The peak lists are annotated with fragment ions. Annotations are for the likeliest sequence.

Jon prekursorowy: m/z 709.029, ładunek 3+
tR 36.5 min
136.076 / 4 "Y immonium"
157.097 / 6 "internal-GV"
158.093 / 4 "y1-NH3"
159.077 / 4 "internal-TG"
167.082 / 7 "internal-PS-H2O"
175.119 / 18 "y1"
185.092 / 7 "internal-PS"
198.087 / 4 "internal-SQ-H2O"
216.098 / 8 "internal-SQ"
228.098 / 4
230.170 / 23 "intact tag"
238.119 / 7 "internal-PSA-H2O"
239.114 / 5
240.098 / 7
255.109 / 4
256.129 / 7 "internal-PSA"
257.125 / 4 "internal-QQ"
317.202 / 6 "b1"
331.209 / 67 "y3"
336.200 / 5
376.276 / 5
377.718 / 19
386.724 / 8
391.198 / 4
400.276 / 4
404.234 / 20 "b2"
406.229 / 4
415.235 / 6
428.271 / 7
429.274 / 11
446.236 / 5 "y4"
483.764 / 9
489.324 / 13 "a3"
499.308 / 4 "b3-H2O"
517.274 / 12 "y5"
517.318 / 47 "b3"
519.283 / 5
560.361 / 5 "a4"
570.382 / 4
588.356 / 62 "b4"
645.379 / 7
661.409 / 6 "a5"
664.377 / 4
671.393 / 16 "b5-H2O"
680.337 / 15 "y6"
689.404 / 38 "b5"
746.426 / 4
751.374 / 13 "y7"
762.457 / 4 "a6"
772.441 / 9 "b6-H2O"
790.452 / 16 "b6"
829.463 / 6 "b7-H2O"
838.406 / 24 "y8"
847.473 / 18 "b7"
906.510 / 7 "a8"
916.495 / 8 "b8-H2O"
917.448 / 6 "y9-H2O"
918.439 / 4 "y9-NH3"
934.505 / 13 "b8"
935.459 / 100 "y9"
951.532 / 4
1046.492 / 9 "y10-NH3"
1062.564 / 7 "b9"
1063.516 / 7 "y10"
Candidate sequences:
  (tmt)-SSIATTGSQQPSAYADGVR | almost certain
Modified residues: a TMT 6/10/11-plex tag on the N-terminus | Share of listed intensity explained: 84% | Bond coverage: 17 of 18 | Source protein: Armadillo segment polarity protein (arm, P18824) | Protein's organism: Drosophila melanogaster | Neutral mass: 2124.065 Da

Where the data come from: Sample source (organism): Drosophila melanogaster. Sample details: run type: fraction series; strain: w1118; material: thorax (skeletal muscle), male; mixed conditions: age 1 week and 8 weeks; fraction: 11. The peptides come from proteins digested with trypsin. Fragmentation by HCD; spectra measured on Orbitrap Fusion.